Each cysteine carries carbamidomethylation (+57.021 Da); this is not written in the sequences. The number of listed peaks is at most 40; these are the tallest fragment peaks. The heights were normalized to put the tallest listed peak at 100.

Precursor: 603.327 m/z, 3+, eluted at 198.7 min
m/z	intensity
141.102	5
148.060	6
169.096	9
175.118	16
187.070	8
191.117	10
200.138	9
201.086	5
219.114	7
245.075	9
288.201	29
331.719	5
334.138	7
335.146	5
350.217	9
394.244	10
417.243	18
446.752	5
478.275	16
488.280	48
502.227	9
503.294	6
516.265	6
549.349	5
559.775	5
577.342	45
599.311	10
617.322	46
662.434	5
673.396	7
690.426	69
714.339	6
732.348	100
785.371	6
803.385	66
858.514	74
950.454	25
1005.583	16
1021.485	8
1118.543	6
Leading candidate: NLLHVLPAFADEAELR
Assignment confidence: very high
Formula: C82H130N22O24
Calculated monoisotopic mass: 1806.9628 Da
Share of listed intensity explained: 94%
Bonds covered: 12 of 15
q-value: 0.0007
Precursor neutral mass: 1806.959 Da
Peptide ends: one end was not made by the enzyme
Stretches of unproven order: N1-H4
Fragment matches:
175.118 y1
288.201 y2
417.243 y3
488.280 y4
617.322 y5
732.348 y6
803.385 y7
950.454 y8
1021.485 y9
1118.543 y10
559.775 y10^2
478.275 b4
577.342 b5
690.426 b6
394.244 b7^2
858.514 b8
1005.583 b9
503.294 b9^2
599.311 y5-H2O
714.339 y6-H2O
785.371 y7-H2O
673.396 b6-NH3
200.138 a2
549.349 a5
662.434 a6
141.102 int. PA-CO
169.096 int. PA
187.070 int. AD
201.086 int. EA
245.075 int. DE
334.138 int. FAD
350.217 int. LHV
502.227 int. PAFAD

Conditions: For digestion, trypsin was used. Spectra from Q Exactive, fragmentation method HCD.